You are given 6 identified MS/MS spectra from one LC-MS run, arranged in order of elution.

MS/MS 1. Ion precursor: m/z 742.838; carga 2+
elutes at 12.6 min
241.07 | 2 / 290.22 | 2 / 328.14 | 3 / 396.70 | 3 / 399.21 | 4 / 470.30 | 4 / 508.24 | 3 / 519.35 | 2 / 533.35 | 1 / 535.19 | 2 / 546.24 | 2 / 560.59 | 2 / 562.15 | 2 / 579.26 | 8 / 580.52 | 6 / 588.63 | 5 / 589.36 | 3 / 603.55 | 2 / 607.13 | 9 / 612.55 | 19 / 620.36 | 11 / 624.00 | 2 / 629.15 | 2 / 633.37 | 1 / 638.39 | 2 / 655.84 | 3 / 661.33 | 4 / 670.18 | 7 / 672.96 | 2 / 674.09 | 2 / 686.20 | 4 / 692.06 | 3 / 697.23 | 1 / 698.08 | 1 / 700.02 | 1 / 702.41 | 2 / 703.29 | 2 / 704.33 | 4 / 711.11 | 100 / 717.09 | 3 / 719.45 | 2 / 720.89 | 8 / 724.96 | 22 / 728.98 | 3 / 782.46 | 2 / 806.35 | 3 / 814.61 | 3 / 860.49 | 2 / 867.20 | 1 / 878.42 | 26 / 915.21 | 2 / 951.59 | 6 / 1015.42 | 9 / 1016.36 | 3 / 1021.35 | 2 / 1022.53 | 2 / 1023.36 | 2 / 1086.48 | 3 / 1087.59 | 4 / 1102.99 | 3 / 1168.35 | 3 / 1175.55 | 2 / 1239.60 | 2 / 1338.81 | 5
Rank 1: TC[+57.0215]HAHPTM[+15.9949]SEAVK, almost certain, 99%
Assigned peaks: [(878.42, "y8"), (1015.42, "y9"), (508.24, "y9(2+)"), (1086.48, "y10"), (612.55, "y11(2+)"), (399.21, "b3"), (470.30, "b4"), (607.13, "b5"), (704.33, "b6"), (1168.35, "b10"), (1239.60, "b11"), (620.36, "b11(2+)"), (1338.81, "b12"), (589.36, "b5-18"), (686.20, "b6-18"), (579.26, "a5"), (1016.36, "y9+i")]

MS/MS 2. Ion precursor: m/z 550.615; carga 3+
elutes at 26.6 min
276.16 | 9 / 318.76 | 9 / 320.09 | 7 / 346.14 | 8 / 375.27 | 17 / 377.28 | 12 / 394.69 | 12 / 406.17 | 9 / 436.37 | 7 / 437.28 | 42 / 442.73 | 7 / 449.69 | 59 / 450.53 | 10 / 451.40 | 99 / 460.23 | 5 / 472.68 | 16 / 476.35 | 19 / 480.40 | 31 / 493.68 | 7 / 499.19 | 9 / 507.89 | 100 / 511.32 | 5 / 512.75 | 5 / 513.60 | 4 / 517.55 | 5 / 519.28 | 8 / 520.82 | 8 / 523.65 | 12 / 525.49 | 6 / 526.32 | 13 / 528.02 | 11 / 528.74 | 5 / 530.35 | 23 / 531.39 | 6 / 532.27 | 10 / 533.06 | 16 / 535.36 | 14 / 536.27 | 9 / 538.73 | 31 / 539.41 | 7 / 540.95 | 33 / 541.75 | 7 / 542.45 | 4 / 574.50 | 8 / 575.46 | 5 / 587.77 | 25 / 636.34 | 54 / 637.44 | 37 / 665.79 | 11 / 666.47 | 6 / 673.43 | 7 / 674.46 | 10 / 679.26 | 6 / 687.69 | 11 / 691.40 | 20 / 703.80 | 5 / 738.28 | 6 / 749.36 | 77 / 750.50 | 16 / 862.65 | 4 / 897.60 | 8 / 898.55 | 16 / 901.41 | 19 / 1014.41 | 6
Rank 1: YRPNC[+57.0215]PIIC[+57.0215]VTTR, almost certain, 99%
Assigned peaks: [(276.16, "y2"), (377.28, "y3"), (476.35, "y4"), (636.34, "y5"), (318.76, "y5(2+)"), (749.36, "y6"), (375.27, "y6(2+)"), (862.65, "y7"), (480.40, "y8(2+)"), (665.79, "y11(2+)"), (320.09, "b2"), (691.40, "b5"), (346.14, "b5(2+)"), (394.69, "b6(2+)"), (901.41, "b7"), (451.40, "b7(2+)"), (1014.41, "b8"), (507.89, "b8(2+)"), (587.77, "b9(2+)"), (750.50, "y6+i")]

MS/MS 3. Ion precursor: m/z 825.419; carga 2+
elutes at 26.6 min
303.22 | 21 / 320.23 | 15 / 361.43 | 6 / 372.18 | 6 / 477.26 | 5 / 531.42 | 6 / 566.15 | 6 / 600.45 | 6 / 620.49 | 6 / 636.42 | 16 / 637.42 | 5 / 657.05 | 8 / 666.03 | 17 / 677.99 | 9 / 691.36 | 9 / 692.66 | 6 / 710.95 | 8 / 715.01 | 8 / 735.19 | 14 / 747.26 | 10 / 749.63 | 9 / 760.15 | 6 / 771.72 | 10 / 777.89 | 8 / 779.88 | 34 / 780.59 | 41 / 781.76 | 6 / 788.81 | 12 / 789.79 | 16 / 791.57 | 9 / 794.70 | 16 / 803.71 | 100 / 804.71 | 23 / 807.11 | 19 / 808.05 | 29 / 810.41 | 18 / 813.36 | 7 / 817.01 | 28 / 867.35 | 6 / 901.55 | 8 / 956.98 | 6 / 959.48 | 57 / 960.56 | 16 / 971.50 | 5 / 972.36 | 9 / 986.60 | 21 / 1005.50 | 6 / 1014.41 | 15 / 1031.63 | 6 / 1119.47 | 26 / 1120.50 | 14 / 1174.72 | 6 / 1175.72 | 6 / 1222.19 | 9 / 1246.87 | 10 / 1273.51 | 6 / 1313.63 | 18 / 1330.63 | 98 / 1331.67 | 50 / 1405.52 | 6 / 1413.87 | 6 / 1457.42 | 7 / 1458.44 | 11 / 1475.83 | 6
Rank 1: YRPNC[+57.0215]PIIC[+57.0215]VTTR, almost certain, 99%
Assigned peaks: [(636.42, "y5"), (959.48, "y8"), (1119.47, "y9"), (1330.63, "y11"), (666.03, "y11(2+)"), (320.23, "b2"), (531.42, "b4"), (691.36, "b5"), (901.55, "b7"), (1014.41, "b8"), (1174.72, "b9"), (1273.51, "b10"), (1475.83, "b12"), (1313.63, "y11-17"), (303.22, "b2-17"), (637.42, "y5+i"), (960.56, "y8+i"), (1120.50, "y9+i"), (1175.72, "b9+i"), (1331.67, "y11+i")]

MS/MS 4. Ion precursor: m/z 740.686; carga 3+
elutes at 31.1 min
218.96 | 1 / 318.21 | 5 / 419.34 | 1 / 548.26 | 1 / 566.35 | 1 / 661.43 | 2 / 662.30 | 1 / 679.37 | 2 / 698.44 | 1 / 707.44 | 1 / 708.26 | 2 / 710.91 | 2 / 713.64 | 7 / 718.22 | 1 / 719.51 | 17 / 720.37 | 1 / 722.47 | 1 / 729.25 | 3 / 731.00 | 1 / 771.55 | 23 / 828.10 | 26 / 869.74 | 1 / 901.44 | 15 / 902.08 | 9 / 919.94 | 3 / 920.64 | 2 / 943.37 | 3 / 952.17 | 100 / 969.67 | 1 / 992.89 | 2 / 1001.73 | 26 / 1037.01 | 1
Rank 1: M[+15.9949]AVTFIGNNTC[+57.0215]IQEM[+15.9949]FRR, highly likely, 90%
Assigned peaks: [(771.55, "y12(2+)"), (828.10, "y13(2+)"), (901.44, "y14(2+)"), (952.17, "y15(2+)"), (1001.73, "y16(2+)"), (318.21, "b3"), (679.37, "b6"), (708.26, "a7")]

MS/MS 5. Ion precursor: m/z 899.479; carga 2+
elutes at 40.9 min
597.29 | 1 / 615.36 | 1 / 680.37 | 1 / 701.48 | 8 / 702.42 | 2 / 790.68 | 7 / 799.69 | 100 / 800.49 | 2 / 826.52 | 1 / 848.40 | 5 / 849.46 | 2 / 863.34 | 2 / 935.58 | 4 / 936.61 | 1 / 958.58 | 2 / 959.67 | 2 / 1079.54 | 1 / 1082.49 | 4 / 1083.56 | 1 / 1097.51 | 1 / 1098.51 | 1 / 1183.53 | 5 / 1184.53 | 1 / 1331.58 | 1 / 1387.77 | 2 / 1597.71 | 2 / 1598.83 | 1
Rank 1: TVPLGFTFSFPVEQTK, highly likely, 90%
Assigned peaks: [(701.48, "y6"), (848.40, "y7"), (935.58, "y8"), (1082.49, "y9"), (1183.53, "y10"), (1387.77, "y12"), (799.69, "y14(2+)"), (1097.51, "b10"), (702.42, "y6+i"), (849.46, "y7+i"), (936.61, "y8+i"), (1083.56, "y9+i"), (1184.53, "y10+i")]

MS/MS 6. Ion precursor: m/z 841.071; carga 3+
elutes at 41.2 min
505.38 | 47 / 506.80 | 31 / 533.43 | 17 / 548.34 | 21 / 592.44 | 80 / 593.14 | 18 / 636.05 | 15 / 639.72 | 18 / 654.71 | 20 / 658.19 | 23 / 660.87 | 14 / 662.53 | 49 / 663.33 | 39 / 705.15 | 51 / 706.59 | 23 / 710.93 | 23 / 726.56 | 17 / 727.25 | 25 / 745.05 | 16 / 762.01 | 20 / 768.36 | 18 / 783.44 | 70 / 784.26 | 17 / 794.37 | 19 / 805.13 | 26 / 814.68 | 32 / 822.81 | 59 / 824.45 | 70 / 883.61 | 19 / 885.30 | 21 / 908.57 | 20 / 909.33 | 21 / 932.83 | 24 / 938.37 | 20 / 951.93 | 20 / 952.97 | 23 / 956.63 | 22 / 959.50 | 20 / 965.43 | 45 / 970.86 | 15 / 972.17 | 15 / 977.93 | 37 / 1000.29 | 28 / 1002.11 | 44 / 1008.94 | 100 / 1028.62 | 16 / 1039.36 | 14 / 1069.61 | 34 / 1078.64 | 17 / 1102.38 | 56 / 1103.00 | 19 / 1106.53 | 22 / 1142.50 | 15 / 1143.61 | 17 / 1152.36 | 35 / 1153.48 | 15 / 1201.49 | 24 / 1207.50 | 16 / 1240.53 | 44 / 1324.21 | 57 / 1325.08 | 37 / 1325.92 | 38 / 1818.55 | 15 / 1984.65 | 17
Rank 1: AEVSDVANAVLNGADC[+57.0215]VMLSGETAK, highly likely, 90%
Assigned peaks: [(505.38, "y5"), (548.34, "y10(2+)"), (727.25, "y14(2+)"), (783.44, "y15(2+)"), (1069.61, "b11"), (1240.53, "b13"), (909.33, "b18(2+)"), (965.43, "b19(2+)"), (1008.94, "b20(2+)"), (1102.38, "b22(2+)"), (1078.64, "y10-17"), (660.87, "y13-18(2+)"), (768.36, "b8-18"), (938.37, "b10-18"), (1000.29, "b20-18(2+)"), (1028.62, "b21-18(2+)"), (1143.61, "b23-18(2+)"), (592.44, "y6 or b12(2+)"), (705.15, "b15-18(2+) or y7"), (956.63, "b10 or b19-18(2+)"), (1152.36, "b23(2+) or y23-18(2+)")]

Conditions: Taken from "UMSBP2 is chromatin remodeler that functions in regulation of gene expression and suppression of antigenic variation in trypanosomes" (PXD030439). The sample is from Trypanosoma brucei. The study examines whether the Trypanosoma brucei zinc-finger protein UMSBP2 acts as a chromatin remodeler. Proteins binding UMSBP2 were captured from cell lysate on an affinity column carrying UMSBP2, eluted with high salt, separated by SDS-PAGE, and gel bands were identified by LC-MS/MS. Experimental condition: material: cell lysate; treatment: affinity pull-down with TbUMSBP2 bait; extract: high-salt eluate, SDS-PAGE gel band, tryptic digest. Cleavage enzyme: trypsin. Instrument: LTQ Orbitrap, CID. Expect fragment mass errors of up to 0.5 m/z.